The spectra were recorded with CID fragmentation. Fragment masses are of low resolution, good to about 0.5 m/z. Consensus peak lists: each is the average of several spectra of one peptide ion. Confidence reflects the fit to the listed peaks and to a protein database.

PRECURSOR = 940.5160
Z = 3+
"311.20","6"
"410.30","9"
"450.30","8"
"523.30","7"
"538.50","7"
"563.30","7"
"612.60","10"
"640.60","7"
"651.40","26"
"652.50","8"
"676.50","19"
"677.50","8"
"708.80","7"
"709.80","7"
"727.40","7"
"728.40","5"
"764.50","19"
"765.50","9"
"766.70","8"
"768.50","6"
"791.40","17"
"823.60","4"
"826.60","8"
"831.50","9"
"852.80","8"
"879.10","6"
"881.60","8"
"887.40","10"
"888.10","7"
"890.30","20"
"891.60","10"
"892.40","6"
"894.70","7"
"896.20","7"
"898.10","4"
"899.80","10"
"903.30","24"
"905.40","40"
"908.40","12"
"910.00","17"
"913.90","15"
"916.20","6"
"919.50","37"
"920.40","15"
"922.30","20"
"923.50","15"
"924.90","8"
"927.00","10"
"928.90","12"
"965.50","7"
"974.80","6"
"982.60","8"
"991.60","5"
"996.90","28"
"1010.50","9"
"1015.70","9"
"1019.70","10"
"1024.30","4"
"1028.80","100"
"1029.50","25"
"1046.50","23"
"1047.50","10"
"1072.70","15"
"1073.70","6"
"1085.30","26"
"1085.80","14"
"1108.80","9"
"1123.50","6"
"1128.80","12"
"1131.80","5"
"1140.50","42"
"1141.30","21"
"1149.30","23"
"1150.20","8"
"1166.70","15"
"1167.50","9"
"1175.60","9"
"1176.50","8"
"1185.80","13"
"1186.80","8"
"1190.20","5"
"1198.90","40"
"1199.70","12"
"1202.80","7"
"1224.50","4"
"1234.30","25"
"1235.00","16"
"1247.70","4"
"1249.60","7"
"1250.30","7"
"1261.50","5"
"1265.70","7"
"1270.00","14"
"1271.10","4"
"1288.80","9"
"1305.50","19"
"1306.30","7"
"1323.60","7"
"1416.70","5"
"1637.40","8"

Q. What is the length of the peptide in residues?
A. 26 residues in total.

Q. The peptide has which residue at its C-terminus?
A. R, that is, arginine.

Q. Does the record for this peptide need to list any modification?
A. Modified: yes (oxidation on M25).

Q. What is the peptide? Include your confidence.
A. IPAAAVQIPIGQEDKLEGVVDLIQM[+15.9949]R (prob. 99%)

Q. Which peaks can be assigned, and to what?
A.
450.30	y3
563.30	y4
676.50	y5
791.40	y6
1046.50	y9
1175.60	y10
1416.70	y12
1028.80	y18^2
1085.30	y19^2
1149.30	y20^2
1198.90	y21^2
1234.30	y22^2
1270.00	y23^2
1305.50	y24^2
523.30	b6
651.40	b7
764.50	b8
887.40	b17^2
916.20	b18^2
965.50	b19^2
1072.70	b21^2
1185.80	b23^2
1029.50	y9-NH3
1019.70	y18-H2O^2
1288.80	b13 or y11
652.50	b7+i
677.50	y5+i
765.50	b8+i
1047.50	y9+i
1176.50	y10+i